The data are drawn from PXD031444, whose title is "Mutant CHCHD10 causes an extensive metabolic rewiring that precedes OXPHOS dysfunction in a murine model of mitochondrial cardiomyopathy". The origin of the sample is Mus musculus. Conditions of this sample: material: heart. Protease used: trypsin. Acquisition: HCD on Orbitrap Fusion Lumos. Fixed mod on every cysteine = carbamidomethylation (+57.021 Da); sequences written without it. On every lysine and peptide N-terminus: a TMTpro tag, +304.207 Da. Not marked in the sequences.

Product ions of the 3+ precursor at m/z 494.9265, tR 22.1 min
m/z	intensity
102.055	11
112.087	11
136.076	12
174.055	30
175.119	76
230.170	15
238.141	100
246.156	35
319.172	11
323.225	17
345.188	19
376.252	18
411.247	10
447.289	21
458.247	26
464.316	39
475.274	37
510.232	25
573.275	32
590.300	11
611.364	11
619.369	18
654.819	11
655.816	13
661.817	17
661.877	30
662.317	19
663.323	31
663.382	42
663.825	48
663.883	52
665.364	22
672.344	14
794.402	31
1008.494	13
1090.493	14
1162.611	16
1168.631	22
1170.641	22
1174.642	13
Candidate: AAW(diox)EVDSGRR
Est. probability: 0.90
Chemical formula: C56[13C]7H100N18[15N]2O21 | Theoretical neutral mass: 1481.7547 Da | Explained intensity: 47% | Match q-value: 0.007 | Protein match: Medium-chain specific acyl-CoA dehydrogenase, mitochondrial (Acadm, P45952) | Precursor neutral mass: 1481.758 Da | Order taken from the database: S7-R9
Fragment assignments: {"y4(2+)": 238.14, "y1": 175.12, "y4": 475.27, "y5-NH3": 573.28, "b4": 794.40, "y4-NH3": 458.25, "y8-NH3(2+)": 510.23, "b3": 665.36, "b2": 447.29, "y6(2+)": 345.19, "b1": 376.25, "y6-NH3": 672.34, "y9-NH3": 1090.49, "b6": 1008.49, "Imm-E": 102.06, "y5": 590.30, "Imm-R-NH3": 112.09}